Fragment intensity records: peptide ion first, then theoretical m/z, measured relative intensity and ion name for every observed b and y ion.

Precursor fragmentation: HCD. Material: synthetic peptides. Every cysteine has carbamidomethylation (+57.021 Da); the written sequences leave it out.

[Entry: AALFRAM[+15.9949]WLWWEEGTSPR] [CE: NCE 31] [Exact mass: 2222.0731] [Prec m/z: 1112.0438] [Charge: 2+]
moz:517.273 height:1.000 annotation:y5
moz:646.315 height:0.642 annotation:y6
moz:1147.517 height:0.553 annotation:y9
moz:1446.680 height:0.425 annotation:y11
moz:272.172 height:0.347 annotation:y2
moz:1706.815 height:0.344 annotation:b13
moz:559.335 height:0.328 annotation:b5
moz:175.119 height:0.299 annotation:y1
moz:961.437 height:0.265 annotation:y8
moz:1260.601 height:0.245 annotation:y10
moz:359.204 height:0.232 annotation:y3
moz:1262.650 height:0.219 annotation:b10
moz:775.358 height:0.208 annotation:y7
moz:1577.772 height:0.196 annotation:b12
moz:256.166 height:0.187 annotation:b3
moz:1076.525 height:0.165 annotation:y17 2+

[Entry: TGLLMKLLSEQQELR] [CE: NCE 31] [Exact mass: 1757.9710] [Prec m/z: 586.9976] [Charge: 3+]
moz:889.437 height:1.000 annotation:y7
moz:272.160 height:0.983 annotation:b3
moz:687.874 height:0.880 annotation:y11 2+
moz:744.416 height:0.826 annotation:y12 2+
moz:545.304 height:0.805 annotation:y4
moz:673.363 height:0.733 annotation:y5
moz:622.354 height:0.608 annotation:y10 2+
moz:159.076 height:0.605 annotation:b2
moz:1002.521 height:0.566 annotation:y8
moz:288.203 height:0.456 annotation:y2
moz:1115.605 height:0.443 annotation:y9
moz:417.246 height:0.391 annotation:y3
moz:802.405 height:0.372 annotation:y6
moz:829.469 height:0.347 annotation:y14 2+
moz:757.464 height:0.347 annotation:b7
moz:800.958 height:0.301 annotation:y13 2+
moz:175.119 height:0.298 annotation:y1
moz:385.245 height:0.199 annotation:b4
moz:870.548 height:0.155 annotation:b8
moz:736.395 height:0.125 annotation:b13 2+
moz:516.285 height:0.108 annotation:b5
moz:644.380 height:0.095 annotation:b6
moz:337.185 height:0.087 annotation:y5 2+
moz:1243.700 height:0.079 annotation:y10
moz:957.580 height:0.062 annotation:b9
moz:445.222 height:0.054 annotation:y7 2+
moz:558.306 height:0.043 annotation:y9 2+
moz:1086.623 height:0.039 annotation:b10
moz:792.937 height:0.036 annotation:b14 2+
moz:1374.741 height:0.024 annotation:y11
moz:501.764 height:0.018 annotation:y8 2+
moz:543.815 height:0.018 annotation:b10 2+
moz:1214.681 height:0.016 annotation:b11
moz:379.236 height:0.014 annotation:b7 2+
moz:671.874 height:0.013 annotation:b12 2+
moz:401.706 height:0.012 annotation:y6 2+
moz:435.778 height:0.011 annotation:b8 2+
moz:479.294 height:0.008 annotation:b9 2+
moz:607.844 height:0.008 annotation:b11 2+

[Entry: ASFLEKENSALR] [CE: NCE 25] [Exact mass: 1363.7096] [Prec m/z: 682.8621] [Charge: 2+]
moz:689.358 height:1.000 annotation:y6
moz:817.453 height:0.968 annotation:y7
moz:946.495 height:0.902 annotation:y8
moz:603.828 height:0.897 annotation:y10 2+
moz:306.145 height:0.512 annotation:b3
moz:530.293 height:0.500 annotation:y9 2+
moz:647.344 height:0.422 annotation:y11 2+
moz:560.315 height:0.383 annotation:y5
moz:548.271 height:0.278 annotation:b5
moz:419.229 height:0.271 annotation:b4
moz:1059.579 height:0.271 annotation:y9
moz:175.119 height:0.262 annotation:y1
moz:805.409 height:0.130 annotation:b7
moz:473.751 height:0.116 annotation:y8 2+
moz:446.272 height:0.097 annotation:y4
moz:1190.605 height:0.088 annotation:b11
moz:409.230 height:0.083 annotation:y7 2+
moz:676.366 height:0.076 annotation:b6
moz:1206.648 height:0.066 annotation:y10
moz:359.240 height:0.055 annotation:y3
moz:288.203 height:0.054 annotation:y2
moz:159.076 height:0.053 annotation:b2
moz:919.452 height:0.045 annotation:b8
moz:1077.521 height:0.033 annotation:b10
moz:1006.484 height:0.031 annotation:b9

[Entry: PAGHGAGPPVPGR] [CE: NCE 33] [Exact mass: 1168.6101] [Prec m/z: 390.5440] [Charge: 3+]
moz:329.193 height:1.000 annotation:y3
moz:525.314 height:0.871 annotation:y5
moz:548.258 height:0.615 annotation:b7
moz:323.159 height:0.491 annotation:b8 2+
moz:274.632 height:0.362 annotation:b7 2+
moz:175.119 height:0.291 annotation:y1
moz:428.262 height:0.146 annotation:y4
moz:210.603 height:0.117 annotation:b5 2+
moz:311.687 height:0.104 annotation:y6 2+
moz:165.100 height:0.096 annotation:y3 2+
moz:645.310 height:0.085 annotation:b8
moz:622.367 height:0.082 annotation:y6
moz:246.122 height:0.078 annotation:b6 2+
moz:371.685 height:0.078 annotation:b9 2+
moz:679.389 height:0.064 annotation:y7
moz:182.092 height:0.063 annotation:b4 2+
moz:420.199 height:0.050 annotation:b5
moz:232.140 height:0.043 annotation:y2
moz:807.447 height:0.041 annotation:y9
moz:491.236 height:0.032 annotation:b6
moz:226.119 height:0.030 annotation:b3
moz:363.178 height:0.025 annotation:b4
moz:169.097 height:0.022 annotation:b2

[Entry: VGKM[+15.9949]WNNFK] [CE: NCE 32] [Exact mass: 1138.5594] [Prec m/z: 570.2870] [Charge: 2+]
moz:520.753 height:1.000 annotation:y8 2+
moz:708.346 height:0.560 annotation:y5
moz:855.382 height:0.517 annotation:y6
moz:492.242 height:0.402 annotation:y7 2+
moz:147.113 height:0.384 annotation:y1
moz:294.181 height:0.241 annotation:y2
moz:522.267 height:0.240 annotation:y4
moz:285.192 height:0.179 annotation:b3
moz:408.224 height:0.175 annotation:y3
moz:1040.498 height:0.113 annotation:y8
moz:432.228 height:0.087 annotation:b4
moz:157.097 height:0.084 annotation:b2
moz:846.393 height:0.076 annotation:b7
moz:983.477 height:0.047 annotation:y7
moz:618.307 height:0.044 annotation:b5
moz:993.461 height:0.037 annotation:b8
moz:732.350 height:0.036 annotation:b6
moz:428.195 height:0.025 annotation:y6 2+
moz:497.234 height:0.023 annotation:b8 2+
moz:423.700 height:0.016 annotation:b7 2+

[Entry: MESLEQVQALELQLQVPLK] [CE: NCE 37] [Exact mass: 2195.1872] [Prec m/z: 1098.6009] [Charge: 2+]
moz:357.250 height:1.000 annotation:y3
moz:261.090 height:0.551 annotation:b2
moz:348.122 height:0.484 annotation:b3
moz:147.113 height:0.276 annotation:y1
moz:456.318 height:0.236 annotation:y4
moz:260.197 height:0.143 annotation:y2
moz:590.249 height:0.103 annotation:b5
moz:584.377 height:0.100 annotation:y5
moz:825.519 height:0.098 annotation:y7
moz:697.461 height:0.095 annotation:y6
moz:461.206 height:0.087 annotation:b4
moz:1180.730 height:0.083 annotation:y10

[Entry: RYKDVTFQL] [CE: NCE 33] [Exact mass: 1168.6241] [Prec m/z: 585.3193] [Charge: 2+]
moz:563.294 height:1.000 annotation:b4
moz:910.478 height:0.636 annotation:b7
moz:763.410 height:0.552 annotation:b6
moz:662.362 height:0.439 annotation:b5
moz:519.772 height:0.308 annotation:b8 2+
moz:260.160 height:0.307 annotation:y2
moz:455.743 height:0.266 annotation:b7 2+
moz:132.102 height:0.176 annotation:y1
moz:448.267 height:0.144 annotation:b3
moz:382.208 height:0.129 annotation:b6 2+
moz:1038.537 height:0.105 annotation:b8
moz:320.172 height:0.075 annotation:b2
moz:407.229 height:0.065 annotation:y3
moz:331.685 height:0.036 annotation:b5 2+
moz:282.150 height:0.030 annotation:b4 2+
moz:508.277 height:0.012 annotation:y4
moz:607.345 height:0.008 annotation:y5

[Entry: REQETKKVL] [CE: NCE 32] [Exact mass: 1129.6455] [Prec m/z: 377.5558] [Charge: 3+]
moz:414.210 height:1.000 annotation:b3
moz:772.395 height:0.740 annotation:b6
moz:286.151 height:0.652 annotation:b2
moz:543.252 height:0.614 annotation:b4
moz:132.102 height:0.537 annotation:y1
moz:359.265 height:0.369 annotation:y3
moz:500.283 height:0.319 annotation:b8 2+
moz:644.300 height:0.306 annotation:b5
moz:450.749 height:0.273 annotation:b7 2+
moz:487.360 height:0.253 annotation:y4
moz:294.708 height:0.199 annotation:y5 2+
moz:588.408 height:0.111 annotation:y5
moz:231.170 height:0.081 annotation:y2
moz:207.608 height:0.047 annotation:b3 2+